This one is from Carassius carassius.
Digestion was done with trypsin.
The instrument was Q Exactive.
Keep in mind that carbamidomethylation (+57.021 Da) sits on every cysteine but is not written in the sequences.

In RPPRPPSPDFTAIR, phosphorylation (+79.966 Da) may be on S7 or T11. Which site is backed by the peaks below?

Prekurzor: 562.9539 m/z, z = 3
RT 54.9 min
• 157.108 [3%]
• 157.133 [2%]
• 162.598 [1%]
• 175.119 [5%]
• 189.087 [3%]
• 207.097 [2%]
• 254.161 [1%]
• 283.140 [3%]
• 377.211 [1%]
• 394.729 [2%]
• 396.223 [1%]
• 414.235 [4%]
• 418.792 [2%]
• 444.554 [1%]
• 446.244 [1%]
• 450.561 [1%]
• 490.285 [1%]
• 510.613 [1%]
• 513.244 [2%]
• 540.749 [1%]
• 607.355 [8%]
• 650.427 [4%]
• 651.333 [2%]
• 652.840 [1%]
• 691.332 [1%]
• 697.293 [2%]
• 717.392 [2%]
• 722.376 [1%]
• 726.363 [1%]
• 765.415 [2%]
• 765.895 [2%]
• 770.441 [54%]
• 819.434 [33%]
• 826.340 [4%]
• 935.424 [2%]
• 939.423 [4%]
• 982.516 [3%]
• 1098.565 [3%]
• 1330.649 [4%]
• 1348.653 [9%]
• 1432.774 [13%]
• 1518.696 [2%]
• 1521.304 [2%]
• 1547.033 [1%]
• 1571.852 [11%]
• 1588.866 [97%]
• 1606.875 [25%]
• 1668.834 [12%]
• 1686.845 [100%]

Site = S7; peptide = RPPRPPS[Phospho]PDFTAIR. The ion evidence from y5 at 607.355, y6 at 722.376 and y7 at 819.434 matches a modified S7 and not a modification on T11.

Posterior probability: 99%
Peak identities: y1 175.119, y5 607.355, y6 722.376, y7 819.434, b2 254.161, b9^2 540.749, y1-H2O 157.108, y13-H3PO4 1432.774, b4-NH3 490.285, b7-H3PO4 770.441, b9-H3PO4 982.516, p 1686.845